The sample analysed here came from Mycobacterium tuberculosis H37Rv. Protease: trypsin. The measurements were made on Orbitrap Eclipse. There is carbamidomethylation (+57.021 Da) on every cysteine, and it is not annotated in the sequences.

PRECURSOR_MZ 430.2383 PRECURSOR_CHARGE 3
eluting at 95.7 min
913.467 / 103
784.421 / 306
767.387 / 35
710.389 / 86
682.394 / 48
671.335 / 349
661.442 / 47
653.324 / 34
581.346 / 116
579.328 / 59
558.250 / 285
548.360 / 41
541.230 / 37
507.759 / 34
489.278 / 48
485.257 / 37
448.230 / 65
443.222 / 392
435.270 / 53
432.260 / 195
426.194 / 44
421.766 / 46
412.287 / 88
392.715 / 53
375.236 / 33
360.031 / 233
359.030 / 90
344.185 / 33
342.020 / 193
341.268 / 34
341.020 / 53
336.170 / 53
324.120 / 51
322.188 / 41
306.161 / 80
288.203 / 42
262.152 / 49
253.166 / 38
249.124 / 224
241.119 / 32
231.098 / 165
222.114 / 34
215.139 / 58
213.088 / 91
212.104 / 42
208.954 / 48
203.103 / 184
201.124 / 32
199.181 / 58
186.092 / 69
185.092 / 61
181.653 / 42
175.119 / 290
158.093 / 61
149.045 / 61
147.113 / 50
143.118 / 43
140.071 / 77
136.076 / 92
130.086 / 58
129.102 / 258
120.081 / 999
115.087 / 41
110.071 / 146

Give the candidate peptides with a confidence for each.
LRVPDEFGLSR
Conf.: near certain, 99%
Runners-up: none close

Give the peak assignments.
immonium F (120.08) | y1-NH3 (158.09) | y1 (175.12) | b2-NH3 (253.17) | y2 (262.15) | a3 (341.27) | y3 (375.24) | y4 (432.26) | y5 (579.33) | b5 (581.35) | a6 (682.39) | b6 (710.39)
Looks chimeric with: FETELLDHMR (3+, m/z 430.88): y2 (306.16) | y3 (443.22) | y4 (558.25) | y5 (671.34) | y6 (784.42) | y7 (913.47)